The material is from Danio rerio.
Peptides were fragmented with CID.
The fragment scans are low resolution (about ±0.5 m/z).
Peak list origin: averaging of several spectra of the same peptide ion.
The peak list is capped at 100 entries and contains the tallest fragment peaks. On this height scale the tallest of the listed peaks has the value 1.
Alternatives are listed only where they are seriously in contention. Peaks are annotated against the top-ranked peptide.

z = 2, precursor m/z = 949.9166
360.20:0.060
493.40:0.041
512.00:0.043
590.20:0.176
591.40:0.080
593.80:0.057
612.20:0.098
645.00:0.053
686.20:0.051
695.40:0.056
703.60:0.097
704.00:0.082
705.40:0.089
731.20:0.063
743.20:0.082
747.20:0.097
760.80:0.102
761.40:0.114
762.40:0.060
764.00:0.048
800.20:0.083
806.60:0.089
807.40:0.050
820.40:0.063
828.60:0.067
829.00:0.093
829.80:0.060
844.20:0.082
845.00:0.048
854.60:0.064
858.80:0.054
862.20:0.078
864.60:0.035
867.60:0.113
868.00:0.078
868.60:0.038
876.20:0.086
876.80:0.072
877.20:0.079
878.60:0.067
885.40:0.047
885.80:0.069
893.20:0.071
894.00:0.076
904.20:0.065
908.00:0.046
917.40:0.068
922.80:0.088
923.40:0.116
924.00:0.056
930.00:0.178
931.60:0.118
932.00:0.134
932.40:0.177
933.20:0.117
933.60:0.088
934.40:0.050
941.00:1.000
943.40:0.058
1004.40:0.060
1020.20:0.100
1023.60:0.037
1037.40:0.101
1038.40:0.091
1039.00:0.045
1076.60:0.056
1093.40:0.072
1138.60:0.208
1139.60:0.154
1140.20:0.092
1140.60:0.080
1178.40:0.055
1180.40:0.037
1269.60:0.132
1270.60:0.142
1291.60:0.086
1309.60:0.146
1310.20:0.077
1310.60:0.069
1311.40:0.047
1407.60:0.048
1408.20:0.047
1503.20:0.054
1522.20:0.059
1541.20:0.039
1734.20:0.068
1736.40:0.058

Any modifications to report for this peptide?
Yes, the peptide carries carbamidomethylation on C8.

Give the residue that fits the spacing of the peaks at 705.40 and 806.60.
The interval measures 101.20 and matches threonine (T), residue mass 101.05.

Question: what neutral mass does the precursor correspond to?
Taking the proton mass 1.00728 off the m/z and then multiplying by 2 gives 1897.819 Da.

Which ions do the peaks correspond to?
* 360.20 = y3 +NVK
* 705.40 = y6 +DTE
* 806.60 = y7 +T
* 1037.40 = y9 +C(cam)A
* 1138.60 = y10 +T
* 1269.60 = y11 +M
* 704.00 = y12^2 +H
* 829.00 = y14^2 +YS
* 493.40 = b4
* 761.40 = b6 +HM
* 1093.40 = b9 +TC(cam)A
* 1309.60 = b11 +TD
* 612.20 = b5-H2O
* 1004.40 = b8-H2O
* 1291.60 = b11-H2O
* 941.00 = precursor-H2O^2
* 762.40 = b6 13C
* 807.40 = y7 13C
* 1139.60 = y10 13C

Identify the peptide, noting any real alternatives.
EIYSHMTC(cam)ATDTENVK 0.99

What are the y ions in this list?
y3, y6, y7, y9, y10, y11, y12 and y14.

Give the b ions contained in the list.
b4, b6, b9 and b11.